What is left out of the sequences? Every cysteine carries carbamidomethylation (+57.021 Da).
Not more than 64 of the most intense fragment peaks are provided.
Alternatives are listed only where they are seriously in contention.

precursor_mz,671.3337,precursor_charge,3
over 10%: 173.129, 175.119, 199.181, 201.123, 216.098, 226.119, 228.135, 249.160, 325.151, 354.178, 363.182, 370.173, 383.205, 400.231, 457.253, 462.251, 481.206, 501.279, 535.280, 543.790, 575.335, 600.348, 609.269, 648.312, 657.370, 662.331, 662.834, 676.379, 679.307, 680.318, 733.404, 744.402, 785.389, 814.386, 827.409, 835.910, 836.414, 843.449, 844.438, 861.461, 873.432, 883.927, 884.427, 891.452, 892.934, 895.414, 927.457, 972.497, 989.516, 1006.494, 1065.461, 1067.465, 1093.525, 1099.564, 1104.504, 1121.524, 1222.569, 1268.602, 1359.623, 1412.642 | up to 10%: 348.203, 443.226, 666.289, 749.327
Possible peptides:
1. GGLNTPLHESDFSGVTPQR	99%
Modifications: none
Formula: C86H134N26O30
Observed mass: 2010.979 Da
Ion assignments:
657.370 y6+
501.279 y4+
744.402 y7+
400.231 y3+
680.318 y12++
226.119 int(PQ)
785.389 y14++
1093.525 y10+
175.119 y1+
1222.569 y11+
1121.524 b11+
884.427 y16-NH3++
228.135 b3+
600.348 y5+
836.414 y15++ isotope
892.934 y16++
883.927 y16-H2O++
679.307 int(PLHESD)
1006.494 b10+
835.910 y15++
383.205 y3-NH3+
216.098 int(NT)
1359.623 y12+
201.123 int(VT)
1104.504 b11-NH3+
1268.602 b12+
173.129 int(VT-CO)
325.151 b4-NH3+
1412.642 b14+
443.226 b5+
348.203 int(PLH)

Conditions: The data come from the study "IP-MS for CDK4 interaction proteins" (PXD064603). Sample: Homo sapiens. The sample: strain: HEK-293T; material: cells; genotype: Flag-CDK4 overexpression; treatment: anti-Flag immunoprecipitation; time: 48 h after transfection; extract: Flag M2-agarose pull-down, SDS-PAGE. Cleavage enzyme: trypsin. Spectra were acquired by HCD fragmentation; the instrument was Orbitrap Fusion Lumos.